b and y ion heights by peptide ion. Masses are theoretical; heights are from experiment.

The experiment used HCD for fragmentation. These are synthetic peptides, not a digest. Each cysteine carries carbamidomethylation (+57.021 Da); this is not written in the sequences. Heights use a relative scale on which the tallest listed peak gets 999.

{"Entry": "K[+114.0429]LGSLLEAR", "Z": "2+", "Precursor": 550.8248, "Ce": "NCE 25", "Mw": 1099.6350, "peaks": {"175.12": [20, "y1"], "246.16": [100, "y2"], "356.23": [260, "b2"], "375.20": [60, "y3"], "413.25": [50, "b3"], "488.28": [70, "y4"], "500.28": [40, "b4"], "601.37": [60, "y5"], "613.37": [40, "b5"], "688.40": [90, "y6"], "726.45": [40, "b6"], "745.42": [999, "y7"], "855.49": [60, "b7"], "858.50": [140, "y8"], "926.53": [10, "b8"]}}

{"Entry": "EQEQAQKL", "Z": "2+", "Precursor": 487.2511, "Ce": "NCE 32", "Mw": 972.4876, "peaks": {"132.10": [176, "y1"], "258.11": [426, "b2"], "260.20": [999, "y2"], "387.15": [59, "b3"], "388.26": [147, "y3"], "459.29": [500, "y4"], "587.35": [206, "y5"], "716.39": [573, "y6"]}}

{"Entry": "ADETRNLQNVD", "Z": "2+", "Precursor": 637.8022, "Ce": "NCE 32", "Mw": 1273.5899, "peaks": {"134.04": [40, "y1"], "187.07": [300, "b2"], "233.11": [290, "y2"], "316.11": [70, "b3"], "344.16": [30, "b6++"], "347.16": [70, "y3"], "400.70": [140, "b7++"], "417.16": [20, "b4"], "464.73": [270, "b8++"], "475.21": [30, "y4"], "521.75": [340, "b9++"], "571.28": [210, "b10++"], "573.26": [120, "b5"], "687.31": [240, "b6"], "800.39": [480, "b7"], "858.44": [60, "y7"], "928.45": [899, "b8"], "959.49": [70, "y8"], "1042.49": [999, "b9"], "1088.53": [40, "y9"]}}

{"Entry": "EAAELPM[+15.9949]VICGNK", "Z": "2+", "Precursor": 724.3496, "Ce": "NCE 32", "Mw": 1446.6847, "peaks": {"147.11": [90, "y1"], "201.09": [559, "b2"], "261.16": [190, "y2"], "272.12": [220, "b3"], "318.18": [60, "y3"], "401.17": [260, "b4"], "467.73": [430, "y8++"], "478.21": [310, "y4"], "514.25": [40, "b5"], "524.27": [80, "y9++"], "591.29": [180, "y5"], "624.31": [10, "y11++"], "690.36": [120, "y6"], "837.40": [60, "y7"], "934.45": [999, "y8"], "1047.53": [150, "y9"], "1176.58": [50, "y10"], "1247.61": [30, "y11"]}}

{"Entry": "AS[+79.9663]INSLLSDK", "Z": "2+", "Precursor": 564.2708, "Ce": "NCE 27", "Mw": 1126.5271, "peaks": {"147.11": [60, "y1"], "239.04": [70, "b2"], "262.14": [70, "y2"], "349.17": [380, "y3"], "388.71": [50, "y7++"], "445.25": [20, "y8++"], "462.26": [320, "y4"], "575.34": [200, "y5"], "662.37": [460, "y6"], "776.41": [999, "y7"], "889.50": [140, "y8"], "1056.50": [20, "y9"]}}

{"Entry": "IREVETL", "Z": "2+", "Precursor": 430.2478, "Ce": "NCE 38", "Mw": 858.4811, "peaks": {"132.10": [979, "y1"], "233.15": [240, "y2"], "270.19": [240, "b2"], "399.24": [509, "b3"], "498.30": [380, "b4"], "627.35": [999, "b5"], "728.39": [240, "b6"]}}

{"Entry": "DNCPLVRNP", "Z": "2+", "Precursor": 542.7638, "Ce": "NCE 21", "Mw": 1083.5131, "peaks": {"116.07": [190, "y1"], "230.08": [140, "b2"], "230.11": [60, "y2"], "348.21": [40, "y6++"], "386.21": [380, "y3"], "390.11": [500, "b3"], "428.23": [420, "y7++"], "485.23": [70, "b8++"], "485.28": [80, "y4"], "598.37": [30, "y5"], "600.24": [70, "b5"], "695.42": [999, "y6"], "699.31": [120, "b6"], "855.45": [140, "y7"], "969.46": [160, "b8"]}}

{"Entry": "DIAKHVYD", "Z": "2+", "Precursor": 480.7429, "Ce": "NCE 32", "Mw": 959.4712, "peaks": {"134.04": [81, "y1"], "229.12": [430, "b2"], "283.16": [70, "b5++"], "297.11": [674, "y2"], "300.16": [81, "b3"], "332.69": [128, "b6++"], "366.69": [209, "y6++"], "423.23": [81, "y7++"], "428.25": [58, "b4"], "533.24": [418, "y4"], "565.31": [418, "b5"], "661.33": [232, "y5"], "664.38": [953, "b6"], "732.37": [999, "y6"]}}

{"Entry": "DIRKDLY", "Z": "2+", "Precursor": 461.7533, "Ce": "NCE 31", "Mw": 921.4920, "peaks": {"182.08": [529, "y1"], "229.12": [40, "b2"], "257.16": [60, "b4++"], "295.17": [70, "y2"], "314.67": [490, "b5++"], "371.22": [190, "b6++"], "385.22": [70, "b3"], "404.24": [450, "y6++"], "513.31": [450, "b4"], "538.29": [50, "y4"], "628.34": [999, "b5"], "694.39": [100, "y5"], "741.43": [290, "b6"]}}

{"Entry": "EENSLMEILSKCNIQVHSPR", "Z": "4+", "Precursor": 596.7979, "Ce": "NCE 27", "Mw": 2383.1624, "peaks": {"175.12": [21, "y1"], "248.63": [21, "y4++"], "259.09": [83, "b2"], "272.17": [21, "y2"], "298.17": [21, "y5++"], "359.20": [62, "y3"], "413.55": [21, "y10+++"], "442.56": [42, "y11+++"], "480.26": [125, "y12+++"], "496.26": [104, "y4"], "517.95": [125, "y13+++"], "555.78": [62, "y9++"], "560.97": [354, "y14+++"], "595.33": [83, "y5"], "604.65": [999, "y15+++"], "619.82": [42, "y10++"], "642.34": [458, "y16+++"], "663.34": [250, "y11++"], "671.35": [333, "y17+++"], "709.37": [250, "y18+++"], "719.88": [270, "y12++"], "723.39": [83, "y6"], "752.38": [83, "y19+++"], "776.42": [146, "y13++"], "840.95": [125, "y14++"], "906.47": [104, "y15++"], "963.01": [42, "y16++"], "1006.52": [21, "y17++"]}}

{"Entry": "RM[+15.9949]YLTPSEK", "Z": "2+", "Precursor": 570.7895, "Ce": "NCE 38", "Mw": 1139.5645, "peaks": {"147.11": [858, "y1"], "276.16": [315, "y2"], "304.14": [54, "b2"], "341.17": [185, "b5++"], "363.19": [326, "y3"], "460.24": [760, "y4"], "467.21": [239, "b3"], "561.29": [130, "y5"], "580.29": [315, "b4"], "681.34": [999, "b5"], "837.44": [119, "y7"], "865.42": [174, "b7"], "994.47": [119, "b8"]}}

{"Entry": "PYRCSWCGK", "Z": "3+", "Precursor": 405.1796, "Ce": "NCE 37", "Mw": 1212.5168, "peaks": {"147.11": [709, "y1"], "204.13": [999, "y2"], "209.12": [30, "b3++"], "261.12": [160, "b2"], "289.13": [30, "b4++"], "332.65": [60, "b5++"], "364.16": [869, "y3"], "417.22": [120, "b3"], "425.69": [50, "b6++"], "477.21": [120, "y7++"], "550.24": [160, "y4"], "558.74": [440, "y8++"], "577.26": [60, "b4"], "637.28": [150, "y5"], "664.29": [200, "b5"], "797.31": [130, "y6"], "850.37": [70, "b6"]}}